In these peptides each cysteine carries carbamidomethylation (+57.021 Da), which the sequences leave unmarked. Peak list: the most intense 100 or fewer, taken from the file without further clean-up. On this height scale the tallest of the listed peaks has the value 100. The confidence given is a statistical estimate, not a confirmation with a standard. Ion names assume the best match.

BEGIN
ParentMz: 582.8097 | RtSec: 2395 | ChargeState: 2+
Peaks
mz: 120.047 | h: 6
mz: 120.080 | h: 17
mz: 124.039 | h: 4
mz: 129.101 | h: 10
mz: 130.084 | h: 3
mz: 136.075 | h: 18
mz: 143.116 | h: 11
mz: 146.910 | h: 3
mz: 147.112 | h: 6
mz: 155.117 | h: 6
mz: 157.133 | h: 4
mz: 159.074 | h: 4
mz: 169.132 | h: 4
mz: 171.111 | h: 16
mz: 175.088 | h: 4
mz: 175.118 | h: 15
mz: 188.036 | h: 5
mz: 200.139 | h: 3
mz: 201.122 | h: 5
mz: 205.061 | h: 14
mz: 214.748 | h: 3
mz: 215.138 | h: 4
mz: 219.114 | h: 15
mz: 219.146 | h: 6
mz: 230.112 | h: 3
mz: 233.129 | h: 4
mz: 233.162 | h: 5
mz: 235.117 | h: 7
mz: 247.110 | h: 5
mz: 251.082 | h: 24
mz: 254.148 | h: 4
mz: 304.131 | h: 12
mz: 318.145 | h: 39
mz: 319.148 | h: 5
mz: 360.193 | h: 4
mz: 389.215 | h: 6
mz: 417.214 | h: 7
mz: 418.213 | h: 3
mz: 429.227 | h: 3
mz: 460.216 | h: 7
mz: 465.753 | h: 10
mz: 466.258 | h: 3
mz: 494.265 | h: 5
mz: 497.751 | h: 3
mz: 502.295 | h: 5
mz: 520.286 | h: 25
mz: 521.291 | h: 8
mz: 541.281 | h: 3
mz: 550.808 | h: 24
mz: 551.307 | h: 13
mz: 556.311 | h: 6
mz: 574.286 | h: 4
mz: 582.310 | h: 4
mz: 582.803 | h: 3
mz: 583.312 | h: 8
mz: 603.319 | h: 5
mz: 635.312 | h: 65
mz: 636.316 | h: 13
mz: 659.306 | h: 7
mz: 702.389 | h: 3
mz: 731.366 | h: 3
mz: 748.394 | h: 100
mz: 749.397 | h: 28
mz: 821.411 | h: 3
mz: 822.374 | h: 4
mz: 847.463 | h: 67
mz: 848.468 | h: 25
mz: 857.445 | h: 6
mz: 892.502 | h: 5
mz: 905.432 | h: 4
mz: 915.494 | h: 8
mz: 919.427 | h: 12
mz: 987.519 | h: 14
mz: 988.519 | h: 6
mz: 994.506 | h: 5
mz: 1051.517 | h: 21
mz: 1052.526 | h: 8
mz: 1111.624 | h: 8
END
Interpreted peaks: 175.118 -> y1+ +R | 520.286 -> y4+ +MTL | 635.312 -> y5+ +D | 748.394 -> y6+ +L | 847.463 -> y7+ +V | 994.506 -> y8+ +M[Oxidation] | 497.751 -> y8++ | 1051.517 -> y9+ +G | 171.111 -> b2+ +LG | 318.145 -> b3+ +M[Oxidation] | 417.214 -> b4+ +V | 731.366 -> y6-NH3+ | 465.753 -> y8-CH4SO++ | 987.519 -> y9-CH4SO+ | 254.148 -> b3-CH4SO+ | 143.116 -> a2+ | 550.808 -> p-CH4SO++ | 574.286 -> p-NH3++ | 582.803 -> p++ | 205.061 -> int GM[Oxidation] | 215.138 -> int TL | 219.114 -> int M[Oxidation]V-CO | 247.110 -> int M[Oxidation]V | 304.131 -> int GM[Oxidation]V | 360.193 -> int M[Oxidation]VL | 319.148 -> b3+ 13C | 418.213 -> b4+ 13C | 466.258 -> y8-CH4SO++ 13C | 521.291 -> y4+ 13C | 551.307 -> p-CH4SO++ 13C | 636.316 -> y5+ 13C | 749.397 -> y6+ 13C | 848.468 -> y7+ 13C | 988.519 -> y9-CH4SO+ 13C | 1052.526 -> y9+ 13C
Best candidate: LGM[Oxidation]VLDMTLR
Est. probability: 0.99
Elemental formula: C49H89N13O15S2 | Calculated monoisotopic mass: 1163.6043 Da | Intensity explained: 69% | Bond coverage: 7 of 9 | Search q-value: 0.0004 | Neutral mass: 1163.605 Da

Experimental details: The digesting enzyme was trypsin. MS/MS on Orbitrap Exploris 480, fragmentation by HCD.